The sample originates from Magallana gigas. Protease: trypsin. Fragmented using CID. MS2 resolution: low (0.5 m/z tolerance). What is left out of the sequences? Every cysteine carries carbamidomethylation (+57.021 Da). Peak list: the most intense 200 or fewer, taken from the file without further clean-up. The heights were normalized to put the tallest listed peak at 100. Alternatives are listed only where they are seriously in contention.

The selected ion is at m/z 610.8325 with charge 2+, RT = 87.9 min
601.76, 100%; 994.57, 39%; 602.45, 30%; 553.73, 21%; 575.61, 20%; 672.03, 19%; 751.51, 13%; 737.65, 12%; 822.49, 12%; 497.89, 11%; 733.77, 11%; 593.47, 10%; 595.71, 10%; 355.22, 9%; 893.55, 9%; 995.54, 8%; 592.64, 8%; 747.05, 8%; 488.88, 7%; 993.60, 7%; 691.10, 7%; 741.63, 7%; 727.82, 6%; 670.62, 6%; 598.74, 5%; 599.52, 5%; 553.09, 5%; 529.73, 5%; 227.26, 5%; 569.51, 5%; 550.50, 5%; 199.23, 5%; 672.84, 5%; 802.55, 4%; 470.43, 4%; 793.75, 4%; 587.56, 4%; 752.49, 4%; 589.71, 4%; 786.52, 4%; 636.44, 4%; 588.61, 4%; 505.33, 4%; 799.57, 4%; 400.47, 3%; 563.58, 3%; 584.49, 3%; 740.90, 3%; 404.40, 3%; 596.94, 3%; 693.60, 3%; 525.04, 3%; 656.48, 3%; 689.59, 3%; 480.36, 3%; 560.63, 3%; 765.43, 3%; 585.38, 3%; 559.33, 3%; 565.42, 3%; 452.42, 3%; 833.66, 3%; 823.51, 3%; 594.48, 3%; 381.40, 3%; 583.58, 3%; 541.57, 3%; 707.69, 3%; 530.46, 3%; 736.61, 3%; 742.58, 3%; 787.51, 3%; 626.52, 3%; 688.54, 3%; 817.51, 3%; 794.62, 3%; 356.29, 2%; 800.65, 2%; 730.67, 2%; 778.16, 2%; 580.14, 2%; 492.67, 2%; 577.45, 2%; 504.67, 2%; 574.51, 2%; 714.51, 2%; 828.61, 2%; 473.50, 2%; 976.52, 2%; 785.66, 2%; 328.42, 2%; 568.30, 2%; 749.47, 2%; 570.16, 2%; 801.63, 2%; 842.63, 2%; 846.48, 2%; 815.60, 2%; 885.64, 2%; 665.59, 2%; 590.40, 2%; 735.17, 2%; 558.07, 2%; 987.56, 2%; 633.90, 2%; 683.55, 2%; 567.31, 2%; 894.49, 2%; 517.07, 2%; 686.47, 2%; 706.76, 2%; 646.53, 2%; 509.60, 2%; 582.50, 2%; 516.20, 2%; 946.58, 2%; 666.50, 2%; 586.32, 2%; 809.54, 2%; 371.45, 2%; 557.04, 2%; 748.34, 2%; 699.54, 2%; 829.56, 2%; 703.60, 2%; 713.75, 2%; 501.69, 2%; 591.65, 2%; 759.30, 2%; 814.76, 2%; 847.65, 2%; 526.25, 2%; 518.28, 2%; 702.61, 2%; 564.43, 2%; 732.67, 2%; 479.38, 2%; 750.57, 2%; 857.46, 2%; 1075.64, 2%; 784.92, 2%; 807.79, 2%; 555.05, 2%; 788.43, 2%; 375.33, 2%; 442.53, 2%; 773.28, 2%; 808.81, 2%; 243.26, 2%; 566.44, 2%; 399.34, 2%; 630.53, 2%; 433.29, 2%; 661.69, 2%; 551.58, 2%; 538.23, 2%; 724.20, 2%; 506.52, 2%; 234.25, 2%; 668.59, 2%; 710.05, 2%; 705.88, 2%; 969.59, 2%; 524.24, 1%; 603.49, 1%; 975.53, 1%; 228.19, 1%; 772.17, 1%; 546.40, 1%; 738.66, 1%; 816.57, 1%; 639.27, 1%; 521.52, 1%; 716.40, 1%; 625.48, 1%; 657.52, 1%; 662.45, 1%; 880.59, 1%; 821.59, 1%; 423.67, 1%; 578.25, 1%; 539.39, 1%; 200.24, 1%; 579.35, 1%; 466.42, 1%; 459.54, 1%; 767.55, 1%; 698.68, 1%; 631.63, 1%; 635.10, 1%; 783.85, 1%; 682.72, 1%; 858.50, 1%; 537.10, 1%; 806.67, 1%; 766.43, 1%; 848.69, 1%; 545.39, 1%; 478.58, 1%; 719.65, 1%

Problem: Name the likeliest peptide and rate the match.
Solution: LLTAADMTGLSK (prob. 0.99)

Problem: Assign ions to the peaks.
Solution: 404.40 is y(4); 505.33 is y(5); 636.44 is y(6); 751.51 is y(7); 822.49 is y(8); 893.55 is y(9); 994.57 is y(10); 497.89 is y(10)++; 227.26 is b(2); 328.42 is b(3); 470.43 is b(5); 817.51 is b(8); 987.56 is b(10); 976.52 is y(10)-H2O; 381.40 is b(4)-H2O; 452.42 is b(5)-H2O; 799.57 is b(8)-H2O; 199.23 is a(2); 601.76 is precursor-H2O++; 506.52 is y(5) isotope; 752.49 is y(7) isotope; 823.51 is y(8) isotope; 894.49 is y(9) isotope; 995.54 is y(10) isotope

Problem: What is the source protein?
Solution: Anoctamin (CGI_10017148, K1QNT4), residues 80 to 91; number of other genes with the same peptide: 1.